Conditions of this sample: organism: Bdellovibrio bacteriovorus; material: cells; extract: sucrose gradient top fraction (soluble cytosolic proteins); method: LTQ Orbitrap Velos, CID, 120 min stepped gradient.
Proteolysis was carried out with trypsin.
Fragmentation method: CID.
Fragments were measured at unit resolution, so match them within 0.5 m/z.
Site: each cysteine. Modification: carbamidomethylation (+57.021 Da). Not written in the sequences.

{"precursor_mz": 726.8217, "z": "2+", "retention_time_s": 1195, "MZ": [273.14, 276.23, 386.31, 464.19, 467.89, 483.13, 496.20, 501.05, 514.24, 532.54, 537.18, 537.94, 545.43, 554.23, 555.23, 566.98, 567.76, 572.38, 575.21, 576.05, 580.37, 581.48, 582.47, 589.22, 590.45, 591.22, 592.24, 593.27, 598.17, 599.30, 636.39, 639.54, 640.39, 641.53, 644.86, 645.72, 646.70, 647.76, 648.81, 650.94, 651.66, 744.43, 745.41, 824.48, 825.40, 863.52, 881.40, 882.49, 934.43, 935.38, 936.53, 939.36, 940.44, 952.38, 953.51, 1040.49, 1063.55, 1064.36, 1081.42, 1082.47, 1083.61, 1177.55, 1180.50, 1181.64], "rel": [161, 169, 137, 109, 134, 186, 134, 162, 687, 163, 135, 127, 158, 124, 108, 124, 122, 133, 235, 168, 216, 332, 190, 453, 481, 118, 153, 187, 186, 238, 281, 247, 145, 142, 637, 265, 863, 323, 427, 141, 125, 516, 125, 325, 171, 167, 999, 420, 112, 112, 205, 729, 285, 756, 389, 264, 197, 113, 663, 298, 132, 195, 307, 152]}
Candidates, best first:
- SGQVEAHDDTHEK (high, 99%)
Modifications: none; Molecular formula: C58H89N19O25; Calculated monoisotopic mass: 1451.6277 Da; Cleavages seen: 9 of 12; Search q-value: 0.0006; Protein match: Phosphoenolpyruvate synthase (B9G79_03615, A0A1Z3N5G4); Position in protein: 633-645; Measured neutral mass: 1451.629 Da
Peak assignments:
273.14: b3
276.23: y2
483.13: b5-18
496.20: y4-18
514.24: y4
554.23: b6-18
572.38: b6
589.22: b11^2
744.43: y6
745.41: y6 isotope
824.48: b8
825.40: b8 isotope
881.40: y7
882.49: y7 isotope
934.43: y8-18
939.36: b9
940.44: b9 isotope
952.38: y8
953.51: y8 isotope
1040.49: b10
1081.42: y9
1082.47: y9 isotope
1177.55: b11
1180.50: y10
1181.64: y10 isotope